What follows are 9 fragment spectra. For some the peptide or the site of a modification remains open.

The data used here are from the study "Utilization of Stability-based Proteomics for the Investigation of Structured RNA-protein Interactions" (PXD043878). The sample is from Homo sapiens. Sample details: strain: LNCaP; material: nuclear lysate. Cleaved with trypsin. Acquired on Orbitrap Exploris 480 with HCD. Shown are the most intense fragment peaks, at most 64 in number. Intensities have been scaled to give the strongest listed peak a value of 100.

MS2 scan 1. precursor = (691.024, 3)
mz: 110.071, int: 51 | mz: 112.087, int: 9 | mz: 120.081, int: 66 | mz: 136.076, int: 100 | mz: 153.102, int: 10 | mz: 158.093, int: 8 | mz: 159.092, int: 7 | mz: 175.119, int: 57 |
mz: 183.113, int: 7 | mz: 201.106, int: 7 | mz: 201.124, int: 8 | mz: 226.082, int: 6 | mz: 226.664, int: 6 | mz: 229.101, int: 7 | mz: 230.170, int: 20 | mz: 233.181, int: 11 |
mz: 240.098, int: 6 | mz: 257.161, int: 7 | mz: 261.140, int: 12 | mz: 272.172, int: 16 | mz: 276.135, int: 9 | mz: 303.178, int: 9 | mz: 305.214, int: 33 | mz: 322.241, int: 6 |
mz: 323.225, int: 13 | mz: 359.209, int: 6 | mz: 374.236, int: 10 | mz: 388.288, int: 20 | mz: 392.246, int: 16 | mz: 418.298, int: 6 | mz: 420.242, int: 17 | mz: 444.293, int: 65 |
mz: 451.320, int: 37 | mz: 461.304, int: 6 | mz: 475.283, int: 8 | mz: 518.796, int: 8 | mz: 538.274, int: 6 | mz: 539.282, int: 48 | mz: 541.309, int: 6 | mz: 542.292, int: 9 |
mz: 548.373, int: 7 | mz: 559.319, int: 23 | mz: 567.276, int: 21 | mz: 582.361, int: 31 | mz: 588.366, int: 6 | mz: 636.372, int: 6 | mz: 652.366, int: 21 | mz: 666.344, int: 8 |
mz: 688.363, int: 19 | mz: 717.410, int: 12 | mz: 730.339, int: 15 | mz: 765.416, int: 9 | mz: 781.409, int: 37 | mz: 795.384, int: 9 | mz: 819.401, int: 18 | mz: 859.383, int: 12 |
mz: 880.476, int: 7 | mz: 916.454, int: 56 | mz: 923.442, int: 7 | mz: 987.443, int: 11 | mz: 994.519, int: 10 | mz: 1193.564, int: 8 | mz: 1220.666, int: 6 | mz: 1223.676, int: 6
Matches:
#1 [TMTpro]-DM[Oxidation]YEQFQNIMK[TMTpro] 99%
Explained intensity: 38% | Bonds covered: 7 of 10 | Stretches of unproven order: F6-I9
Annotation: 451.320 is y1; 582.361 is y2; 420.242 is b1; 567.276 is b2; 730.339 is b3; 859.383 is b4; 987.443 is b5; 666.344 is b3-CH4SO; 795.384 is b4-CH4SO; 923.442 is b5-CH4SO; 392.246 is a1; 539.282 is a2; 120.081 is imm. F; 136.076 is imm. Y; 305.214 is tag ion

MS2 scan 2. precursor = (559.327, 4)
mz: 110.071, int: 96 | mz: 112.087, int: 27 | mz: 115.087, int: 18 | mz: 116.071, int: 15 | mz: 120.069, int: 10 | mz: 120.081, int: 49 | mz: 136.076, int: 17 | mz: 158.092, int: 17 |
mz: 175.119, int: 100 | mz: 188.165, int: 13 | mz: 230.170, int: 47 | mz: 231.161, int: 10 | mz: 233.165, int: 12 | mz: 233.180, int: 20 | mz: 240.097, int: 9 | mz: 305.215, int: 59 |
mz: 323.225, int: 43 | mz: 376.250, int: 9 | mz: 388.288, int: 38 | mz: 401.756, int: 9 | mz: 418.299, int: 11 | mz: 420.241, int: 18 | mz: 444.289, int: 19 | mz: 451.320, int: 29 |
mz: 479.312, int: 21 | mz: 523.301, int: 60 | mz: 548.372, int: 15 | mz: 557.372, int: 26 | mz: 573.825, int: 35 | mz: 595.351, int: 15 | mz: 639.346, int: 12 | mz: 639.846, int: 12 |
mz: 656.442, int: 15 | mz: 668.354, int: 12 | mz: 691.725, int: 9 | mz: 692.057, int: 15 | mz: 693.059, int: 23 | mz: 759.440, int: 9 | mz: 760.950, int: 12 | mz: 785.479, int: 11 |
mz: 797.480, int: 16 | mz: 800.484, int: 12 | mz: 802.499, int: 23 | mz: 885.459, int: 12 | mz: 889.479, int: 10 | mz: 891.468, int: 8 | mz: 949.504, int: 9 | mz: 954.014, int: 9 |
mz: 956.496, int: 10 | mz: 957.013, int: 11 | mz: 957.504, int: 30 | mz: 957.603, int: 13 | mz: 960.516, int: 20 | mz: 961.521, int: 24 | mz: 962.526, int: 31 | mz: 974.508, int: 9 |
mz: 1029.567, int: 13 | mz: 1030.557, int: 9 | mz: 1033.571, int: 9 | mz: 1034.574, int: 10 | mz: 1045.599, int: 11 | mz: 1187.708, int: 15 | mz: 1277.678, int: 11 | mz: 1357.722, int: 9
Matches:
#1 [TMTpro]-RIVEQDTMPPK[TMTpro]GVR 90%
Explained intensity: 37% | Bonds covered: 6 of 13 | Stretches of unproven order: I2-E4, Q5-D6, P9-V13
Annotation: 175.119 is y1; 957.603 is y6; 479.312 is y6^2; 595.351 is y8^2; 231.161 is b1^2; 802.499 is b4; 401.756 is b4^2; 1045.599 is b6; 523.301 is b6^2; 573.825 is b7^2; 1277.678 is b8; 639.346 is b8^2; 158.092 is y1-NH3; 557.372 is b2-NH3; 656.442 is b3-NH3; 785.479 is b4-NH3; 1357.722 is b9-NH3; 112.087 is imm. R-NH3; 305.215 is tag ion; 639.846 is b8^2 isotope

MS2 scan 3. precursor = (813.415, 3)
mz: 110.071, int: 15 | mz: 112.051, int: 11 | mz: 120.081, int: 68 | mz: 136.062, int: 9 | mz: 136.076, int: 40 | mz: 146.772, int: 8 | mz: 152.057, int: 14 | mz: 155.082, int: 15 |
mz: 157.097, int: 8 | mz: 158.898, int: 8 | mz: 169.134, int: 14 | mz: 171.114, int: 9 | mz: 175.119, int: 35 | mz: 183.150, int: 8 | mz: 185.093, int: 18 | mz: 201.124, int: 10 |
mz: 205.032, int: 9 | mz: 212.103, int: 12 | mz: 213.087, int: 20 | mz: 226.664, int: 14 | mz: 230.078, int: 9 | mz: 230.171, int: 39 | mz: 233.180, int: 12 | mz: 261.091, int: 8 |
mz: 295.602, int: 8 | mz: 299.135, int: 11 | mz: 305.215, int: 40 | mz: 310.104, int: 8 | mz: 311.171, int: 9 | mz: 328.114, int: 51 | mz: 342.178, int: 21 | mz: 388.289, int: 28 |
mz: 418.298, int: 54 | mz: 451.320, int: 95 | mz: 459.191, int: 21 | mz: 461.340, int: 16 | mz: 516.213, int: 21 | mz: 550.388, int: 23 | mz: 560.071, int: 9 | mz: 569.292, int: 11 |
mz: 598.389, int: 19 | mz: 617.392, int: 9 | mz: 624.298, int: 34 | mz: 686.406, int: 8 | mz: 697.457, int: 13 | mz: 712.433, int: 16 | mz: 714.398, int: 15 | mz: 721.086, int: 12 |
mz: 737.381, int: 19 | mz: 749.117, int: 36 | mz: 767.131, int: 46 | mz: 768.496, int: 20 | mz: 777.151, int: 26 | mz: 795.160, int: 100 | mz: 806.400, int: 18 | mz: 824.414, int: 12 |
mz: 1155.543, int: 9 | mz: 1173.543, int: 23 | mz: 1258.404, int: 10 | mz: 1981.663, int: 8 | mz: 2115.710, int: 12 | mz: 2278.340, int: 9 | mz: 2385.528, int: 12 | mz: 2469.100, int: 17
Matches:
#1 [TMTpro]-TCDISFSDPDDLLNFK[TMTpro] 90%
Explained intensity: 29% | Bonds covered: 7 of 15 | Stretches of unproven order: T1-D3, F6-D8, P9-L13
Annotation: 451.320 is y1; 598.389 is y2; 712.433 is y3; 624.298 is b3; 737.381 is b4; 824.414 is b5; 1173.543 is b8; 806.400 is b5-H2O; 328.114 is DPD internal; 120.081 is imm. F; 305.215 is tag ion

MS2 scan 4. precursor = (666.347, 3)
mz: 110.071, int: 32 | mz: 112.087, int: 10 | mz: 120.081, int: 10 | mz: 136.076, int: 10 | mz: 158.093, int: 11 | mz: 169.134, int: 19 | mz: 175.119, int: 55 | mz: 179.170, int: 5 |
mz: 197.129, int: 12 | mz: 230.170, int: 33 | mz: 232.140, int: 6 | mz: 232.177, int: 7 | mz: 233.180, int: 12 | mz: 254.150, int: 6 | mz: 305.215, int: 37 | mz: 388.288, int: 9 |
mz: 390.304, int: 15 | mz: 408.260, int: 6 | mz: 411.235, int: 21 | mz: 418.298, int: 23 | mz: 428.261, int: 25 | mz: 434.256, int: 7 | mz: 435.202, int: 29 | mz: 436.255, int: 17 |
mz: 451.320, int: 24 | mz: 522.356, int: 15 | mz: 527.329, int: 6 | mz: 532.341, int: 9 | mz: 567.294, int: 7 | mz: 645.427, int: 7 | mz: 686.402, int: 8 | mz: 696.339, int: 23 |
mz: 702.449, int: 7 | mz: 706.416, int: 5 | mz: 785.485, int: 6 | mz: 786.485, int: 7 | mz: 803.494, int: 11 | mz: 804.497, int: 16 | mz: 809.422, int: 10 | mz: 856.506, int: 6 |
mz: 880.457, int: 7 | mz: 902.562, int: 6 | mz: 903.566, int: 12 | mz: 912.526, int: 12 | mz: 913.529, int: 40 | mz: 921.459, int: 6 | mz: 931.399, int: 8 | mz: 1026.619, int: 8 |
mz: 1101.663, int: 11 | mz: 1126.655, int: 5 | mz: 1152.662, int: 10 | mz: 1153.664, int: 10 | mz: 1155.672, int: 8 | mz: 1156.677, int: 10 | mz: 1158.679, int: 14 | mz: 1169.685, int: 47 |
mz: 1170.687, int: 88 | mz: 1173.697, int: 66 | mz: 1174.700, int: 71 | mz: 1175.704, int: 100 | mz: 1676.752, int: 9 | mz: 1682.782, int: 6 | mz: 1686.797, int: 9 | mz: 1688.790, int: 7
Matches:
#1 [TMTpro]-EAK[TMTpro]EYFADMER 90%
Explained intensity: 15% | Bonds covered: 4 of 10 | Stretches of unproven order: A2-E4, Y5-D8, M9-E10
Annotation: 175.119 is y1; 435.202 is y3; 931.399 is y7; 434.256 is b1; 158.093 is y1-NH3; 112.087 is imm. R-NH3; 120.081 is imm. F; 136.076 is imm. Y; 305.215 is tag ion

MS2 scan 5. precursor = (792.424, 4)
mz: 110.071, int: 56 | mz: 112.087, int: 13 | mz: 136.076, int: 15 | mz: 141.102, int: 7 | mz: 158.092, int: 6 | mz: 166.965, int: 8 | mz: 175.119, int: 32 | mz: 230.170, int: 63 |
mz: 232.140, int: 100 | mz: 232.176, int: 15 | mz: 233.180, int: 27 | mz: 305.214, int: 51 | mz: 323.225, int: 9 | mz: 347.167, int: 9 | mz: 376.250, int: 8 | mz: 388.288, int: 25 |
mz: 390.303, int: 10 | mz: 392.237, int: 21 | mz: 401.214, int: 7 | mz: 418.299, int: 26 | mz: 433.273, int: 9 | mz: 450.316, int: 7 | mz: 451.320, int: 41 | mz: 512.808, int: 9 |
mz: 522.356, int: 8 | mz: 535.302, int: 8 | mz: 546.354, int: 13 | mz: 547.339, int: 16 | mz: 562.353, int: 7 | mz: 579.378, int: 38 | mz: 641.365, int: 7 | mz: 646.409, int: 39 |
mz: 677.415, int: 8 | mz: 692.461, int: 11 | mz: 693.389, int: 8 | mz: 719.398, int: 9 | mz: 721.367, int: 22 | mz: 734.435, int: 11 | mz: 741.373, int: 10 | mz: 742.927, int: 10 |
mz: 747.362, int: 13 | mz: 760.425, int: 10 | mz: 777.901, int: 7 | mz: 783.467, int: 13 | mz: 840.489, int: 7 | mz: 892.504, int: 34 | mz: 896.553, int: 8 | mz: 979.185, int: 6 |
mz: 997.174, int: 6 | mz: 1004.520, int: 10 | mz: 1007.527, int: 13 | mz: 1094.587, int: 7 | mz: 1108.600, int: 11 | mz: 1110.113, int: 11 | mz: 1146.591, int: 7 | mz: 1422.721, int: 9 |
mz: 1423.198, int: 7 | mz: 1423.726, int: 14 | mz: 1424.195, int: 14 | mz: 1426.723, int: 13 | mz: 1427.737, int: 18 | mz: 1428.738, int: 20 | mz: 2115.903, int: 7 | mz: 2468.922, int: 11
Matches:
#1 [TMTpro]-TEADAEK[TMTpro]TFEEK[TMTpro]QGTEIDGR 90%
Explained intensity: 24% | Bonds covered: 6 of 19 | Stretches of unproven order: T1-E2, A3-D4, A5-Q13, G14-I17
Annotation: 175.119 is y1; 232.140 is y2; 347.167 is y3; 747.362 is y7; 535.302 is b2; 721.367 is b4; 979.185 is b18^3; 158.092 is y1-NH3; 112.087 is imm. R-NH3; 305.214 is tag ion

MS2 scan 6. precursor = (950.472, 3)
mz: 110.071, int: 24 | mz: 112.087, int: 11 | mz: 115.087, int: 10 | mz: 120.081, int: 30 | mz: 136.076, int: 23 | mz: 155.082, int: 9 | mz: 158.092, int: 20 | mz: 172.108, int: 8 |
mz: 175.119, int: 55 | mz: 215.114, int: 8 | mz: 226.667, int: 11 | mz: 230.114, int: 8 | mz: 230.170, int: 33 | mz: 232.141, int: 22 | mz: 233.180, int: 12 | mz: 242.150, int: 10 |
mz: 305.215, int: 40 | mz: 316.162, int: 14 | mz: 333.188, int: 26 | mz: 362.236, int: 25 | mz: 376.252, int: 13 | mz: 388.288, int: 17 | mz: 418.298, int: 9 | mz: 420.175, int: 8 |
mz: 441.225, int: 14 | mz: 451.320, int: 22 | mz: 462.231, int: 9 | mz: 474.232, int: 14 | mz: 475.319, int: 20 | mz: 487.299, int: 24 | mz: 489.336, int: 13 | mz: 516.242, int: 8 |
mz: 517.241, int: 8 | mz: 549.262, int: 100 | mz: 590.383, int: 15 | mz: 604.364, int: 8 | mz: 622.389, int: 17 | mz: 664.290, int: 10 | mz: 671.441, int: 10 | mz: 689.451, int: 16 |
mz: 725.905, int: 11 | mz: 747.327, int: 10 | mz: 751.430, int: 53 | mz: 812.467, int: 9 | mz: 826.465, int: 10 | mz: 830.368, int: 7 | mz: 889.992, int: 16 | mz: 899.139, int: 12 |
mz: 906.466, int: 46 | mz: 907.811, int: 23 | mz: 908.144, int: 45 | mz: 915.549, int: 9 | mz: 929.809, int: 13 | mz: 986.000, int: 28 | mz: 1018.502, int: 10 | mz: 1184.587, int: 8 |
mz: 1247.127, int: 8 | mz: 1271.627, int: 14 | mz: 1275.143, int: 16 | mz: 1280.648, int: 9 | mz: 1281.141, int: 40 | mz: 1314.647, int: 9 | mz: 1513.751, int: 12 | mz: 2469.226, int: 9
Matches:
#1 [TMTpro]-GIFEPFGRIESIQLM[Oxidation]M[Oxidation]DSETGR 99%
Explained intensity: 42% | Bonds covered: 12 of 21 | Stretches of unproven order: P5-E10, S11-Q13, L14-M16
Annotation: 175.119 is y1; 232.141 is y2; 333.188 is y3; 462.231 is y4; 549.262 is y5; 664.290 is y6; 362.236 is b1; 475.319 is b2; 622.389 is b3; 751.430 is b4; 725.905 is b10^2; 889.992 is b13^2; 158.092 is y1-NH3; 215.114 is y2-NH3; 316.162 is y3-NH3; 747.327 is y7-CH4SO; 112.087 is imm. R-NH3; 120.081 is imm. F; 305.215 is tag ion

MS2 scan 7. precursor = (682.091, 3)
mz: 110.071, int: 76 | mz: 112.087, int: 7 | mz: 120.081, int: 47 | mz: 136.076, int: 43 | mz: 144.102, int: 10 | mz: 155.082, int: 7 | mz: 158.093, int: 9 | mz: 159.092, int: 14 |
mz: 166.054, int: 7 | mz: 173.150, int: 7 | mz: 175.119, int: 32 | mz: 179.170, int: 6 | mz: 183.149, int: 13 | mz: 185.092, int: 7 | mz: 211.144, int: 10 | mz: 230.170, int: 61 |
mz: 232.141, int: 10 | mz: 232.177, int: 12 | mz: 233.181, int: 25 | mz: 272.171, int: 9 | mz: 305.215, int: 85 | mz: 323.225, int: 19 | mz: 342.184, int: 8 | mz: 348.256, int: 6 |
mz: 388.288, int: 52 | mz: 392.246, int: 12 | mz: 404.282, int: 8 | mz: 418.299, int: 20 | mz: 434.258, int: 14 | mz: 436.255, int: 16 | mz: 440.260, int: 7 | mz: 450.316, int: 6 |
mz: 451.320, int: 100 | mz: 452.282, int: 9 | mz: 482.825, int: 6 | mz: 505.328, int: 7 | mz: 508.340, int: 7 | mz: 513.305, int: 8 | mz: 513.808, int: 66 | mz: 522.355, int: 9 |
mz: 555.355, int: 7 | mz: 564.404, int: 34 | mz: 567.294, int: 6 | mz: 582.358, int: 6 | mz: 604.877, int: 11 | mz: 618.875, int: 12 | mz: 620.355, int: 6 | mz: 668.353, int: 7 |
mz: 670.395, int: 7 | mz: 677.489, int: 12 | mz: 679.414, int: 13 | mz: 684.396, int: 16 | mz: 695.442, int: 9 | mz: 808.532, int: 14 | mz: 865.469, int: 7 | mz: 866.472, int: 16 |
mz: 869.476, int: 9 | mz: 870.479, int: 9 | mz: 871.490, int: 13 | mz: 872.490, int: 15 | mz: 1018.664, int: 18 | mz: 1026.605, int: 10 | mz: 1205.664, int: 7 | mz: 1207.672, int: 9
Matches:
#1 [TMTpro]-SK[TMTpro]SDPIMLLK[TMTpro] 99%
Explained intensity: 34% | Bonds covered: 6 of 9 | Stretches of unproven order: K2-D4, P5-I6
Annotation: 451.320 is y1; 564.404 is y2; 677.489 is y3; 808.532 is y4; 1018.664 is y6; 392.246 is b1; 1026.605 is b4; 513.808 is b4^2; 618.875 is b6^2; 684.396 is b7^2; 342.184 is PIM internal; 305.215 is tag ion

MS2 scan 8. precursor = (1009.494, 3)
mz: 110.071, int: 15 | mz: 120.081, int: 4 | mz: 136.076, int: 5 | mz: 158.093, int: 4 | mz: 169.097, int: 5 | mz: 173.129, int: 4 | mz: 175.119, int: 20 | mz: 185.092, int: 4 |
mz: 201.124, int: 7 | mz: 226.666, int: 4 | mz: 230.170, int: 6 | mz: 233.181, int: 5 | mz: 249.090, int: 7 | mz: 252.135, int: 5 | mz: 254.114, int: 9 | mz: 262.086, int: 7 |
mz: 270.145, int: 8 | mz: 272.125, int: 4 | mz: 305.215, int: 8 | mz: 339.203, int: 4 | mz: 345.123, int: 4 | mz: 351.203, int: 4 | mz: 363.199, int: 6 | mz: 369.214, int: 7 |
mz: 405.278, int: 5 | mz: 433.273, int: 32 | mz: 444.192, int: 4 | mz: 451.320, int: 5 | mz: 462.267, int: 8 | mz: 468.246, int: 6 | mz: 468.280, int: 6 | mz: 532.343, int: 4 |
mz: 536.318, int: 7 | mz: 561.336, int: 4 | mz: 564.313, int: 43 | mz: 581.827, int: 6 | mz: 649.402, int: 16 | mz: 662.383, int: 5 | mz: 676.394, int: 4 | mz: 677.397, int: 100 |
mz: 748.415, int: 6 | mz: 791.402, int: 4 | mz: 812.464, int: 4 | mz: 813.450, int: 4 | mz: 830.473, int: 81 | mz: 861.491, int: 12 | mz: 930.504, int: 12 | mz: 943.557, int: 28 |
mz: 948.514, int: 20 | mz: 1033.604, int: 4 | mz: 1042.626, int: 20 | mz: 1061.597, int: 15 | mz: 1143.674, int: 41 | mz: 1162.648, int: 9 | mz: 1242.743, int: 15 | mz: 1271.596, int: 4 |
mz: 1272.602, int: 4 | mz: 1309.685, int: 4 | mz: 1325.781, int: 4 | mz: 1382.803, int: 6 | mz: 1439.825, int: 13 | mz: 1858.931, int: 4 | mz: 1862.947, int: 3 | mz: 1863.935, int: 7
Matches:
#1 [TMTpro]-ENSLILAGGDCQLHTMDLETGTFTR 60%
Annotation: 175.119 is y1; 1271.596 is y11; 748.415 is b4; 861.491 is b5; 158.093 is y1-NH3; 110.071 is imm. H; 120.081 is imm. F; 305.215 is tag ion; 1272.602 is y11 isotope

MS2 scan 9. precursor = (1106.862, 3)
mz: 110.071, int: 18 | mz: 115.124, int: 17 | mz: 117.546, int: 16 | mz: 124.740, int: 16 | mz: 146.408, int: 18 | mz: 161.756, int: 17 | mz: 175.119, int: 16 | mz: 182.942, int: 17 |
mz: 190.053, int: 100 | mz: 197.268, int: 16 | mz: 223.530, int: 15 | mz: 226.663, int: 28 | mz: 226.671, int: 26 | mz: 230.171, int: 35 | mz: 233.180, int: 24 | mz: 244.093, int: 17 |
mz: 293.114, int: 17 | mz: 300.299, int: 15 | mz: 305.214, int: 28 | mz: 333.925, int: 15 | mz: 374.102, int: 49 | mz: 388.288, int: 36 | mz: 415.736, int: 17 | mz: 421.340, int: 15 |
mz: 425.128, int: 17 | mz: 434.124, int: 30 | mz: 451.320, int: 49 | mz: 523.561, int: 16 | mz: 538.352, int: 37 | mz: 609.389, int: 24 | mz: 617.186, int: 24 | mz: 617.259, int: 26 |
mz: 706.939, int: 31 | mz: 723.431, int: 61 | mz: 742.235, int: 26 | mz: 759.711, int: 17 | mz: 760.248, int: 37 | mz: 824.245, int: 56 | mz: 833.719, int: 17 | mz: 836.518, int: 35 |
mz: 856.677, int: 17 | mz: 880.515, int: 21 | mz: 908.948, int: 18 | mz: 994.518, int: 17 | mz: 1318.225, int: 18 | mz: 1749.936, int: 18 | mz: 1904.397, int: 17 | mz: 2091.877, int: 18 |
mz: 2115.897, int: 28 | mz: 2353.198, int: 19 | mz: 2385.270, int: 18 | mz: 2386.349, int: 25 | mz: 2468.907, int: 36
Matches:
#1 [Acetyl]-M[Oxidation]EDM[Oxidation]NEYSNIEEFAEGSK[TMTpro]INASK[TMTpro] 90%
Explained intensity: 38% | Bonds covered: 10 of 22 | Stretches of unproven order: E2-D3, M4-E6, Y7-E12, F13-E15, G16-K18
Annotation: 451.320 is y1; 538.352 is y2; 609.389 is y3; 723.431 is y4; 836.518 is y5; 706.939 is y8^2; 880.515 is y11^2; 190.053 is b1; 434.124 is b3; 824.245 is b6; 760.248 is b6-CH4SO; 305.214 is tag ion